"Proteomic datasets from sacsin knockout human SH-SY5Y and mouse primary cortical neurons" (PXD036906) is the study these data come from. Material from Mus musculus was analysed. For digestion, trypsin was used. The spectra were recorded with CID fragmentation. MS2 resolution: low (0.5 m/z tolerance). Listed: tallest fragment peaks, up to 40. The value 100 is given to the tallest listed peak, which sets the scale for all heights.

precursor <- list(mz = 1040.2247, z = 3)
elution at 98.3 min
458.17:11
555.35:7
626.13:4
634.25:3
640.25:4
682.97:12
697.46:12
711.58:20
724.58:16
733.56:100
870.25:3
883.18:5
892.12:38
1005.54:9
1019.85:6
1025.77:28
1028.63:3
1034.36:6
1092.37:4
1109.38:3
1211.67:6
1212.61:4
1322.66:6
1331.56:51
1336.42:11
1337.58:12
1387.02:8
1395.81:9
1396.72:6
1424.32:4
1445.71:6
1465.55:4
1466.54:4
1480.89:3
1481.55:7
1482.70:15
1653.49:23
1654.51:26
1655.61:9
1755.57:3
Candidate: [TMT6plex]-VEPAAPTAAALDTTDTPGTPAATELVRPR
Probability: 0.99
Molecular formula: C132[13C]4H225N36[15N]O46
Calculated mass: 3117.6509 Da
Precursor mass error: +0.4 ppm
Backbone bonds with an ion: 12 of 28
Protein: Spectrin beta chain (Sptbn4, E9PX29)
Position in protein: 2198-2226
Measured neutral mass: 3117.652 Da
Stretches of unproven order: P3-A4, P6-D12, T13-D15, G18-T19, P20-A22, T23-E24, L25-R27, P28-R29
Fragment ions: y5 (640.25), y7 (870.25), y10 (1109.38), y12^2 (634.25), y13^2 (682.97), y14 (1465.55), y14^2 (733.56), y17^2 (892.12), y24^2 (1211.67), y27^2 (1331.56), y28^2 (1395.81), b2 (458.17), b4 (626.13), b5 (697.46), b12 (1336.42), b15 (1653.49), b19^2 (1005.54), b27^2 (1424.32), y14-H2O^2 (724.58), b26-H2O^2 or b26-NH3^2 (1337.58), y28-H2O^2 or y28-NH3^2 (1387.02), prec-H2O^3 (1034.36), b15 iso1 (1654.51)